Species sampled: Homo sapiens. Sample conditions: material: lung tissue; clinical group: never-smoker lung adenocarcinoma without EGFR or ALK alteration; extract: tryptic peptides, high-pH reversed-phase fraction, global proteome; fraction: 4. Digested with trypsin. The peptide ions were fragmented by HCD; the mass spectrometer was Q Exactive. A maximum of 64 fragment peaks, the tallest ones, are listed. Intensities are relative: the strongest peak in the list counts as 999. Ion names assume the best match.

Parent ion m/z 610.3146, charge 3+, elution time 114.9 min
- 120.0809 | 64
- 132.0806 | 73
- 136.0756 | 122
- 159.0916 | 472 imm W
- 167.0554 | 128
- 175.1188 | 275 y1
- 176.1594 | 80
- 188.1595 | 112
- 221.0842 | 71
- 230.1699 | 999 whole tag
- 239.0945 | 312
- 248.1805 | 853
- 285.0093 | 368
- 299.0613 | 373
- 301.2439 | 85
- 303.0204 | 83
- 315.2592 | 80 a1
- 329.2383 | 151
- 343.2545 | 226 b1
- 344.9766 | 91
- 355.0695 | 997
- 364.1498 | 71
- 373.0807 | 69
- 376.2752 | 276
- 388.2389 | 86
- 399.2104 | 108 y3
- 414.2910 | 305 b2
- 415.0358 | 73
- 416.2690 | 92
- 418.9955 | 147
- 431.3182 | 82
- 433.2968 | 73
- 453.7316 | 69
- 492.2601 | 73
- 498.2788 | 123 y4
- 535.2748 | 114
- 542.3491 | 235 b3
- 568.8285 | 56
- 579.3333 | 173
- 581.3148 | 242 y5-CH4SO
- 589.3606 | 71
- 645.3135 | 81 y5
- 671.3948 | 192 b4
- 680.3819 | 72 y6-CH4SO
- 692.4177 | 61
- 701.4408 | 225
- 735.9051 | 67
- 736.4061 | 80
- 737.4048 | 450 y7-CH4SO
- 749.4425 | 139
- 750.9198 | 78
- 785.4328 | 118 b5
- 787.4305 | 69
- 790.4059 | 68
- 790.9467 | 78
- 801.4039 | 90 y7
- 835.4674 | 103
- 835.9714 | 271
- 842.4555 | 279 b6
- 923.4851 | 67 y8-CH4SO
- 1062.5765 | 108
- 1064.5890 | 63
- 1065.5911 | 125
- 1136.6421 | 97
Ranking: {"[+229.1629]-LAQENGWGVM[+15.9949]VSHR": 0.99}
Modifications: a TMT 6/10/11-plex tag on the N-terminus and oxidation on M10; Explained intensity: 38%; Bond coverage: 11 of 13; Protein: Gamma-enolase (ENO2, P09104); Protein positions: 359-372; Taxon: Homo sapiens; Observed mass: 1827.922 Da; Residues whose order the peaks leave open: G8-V9, S12-H13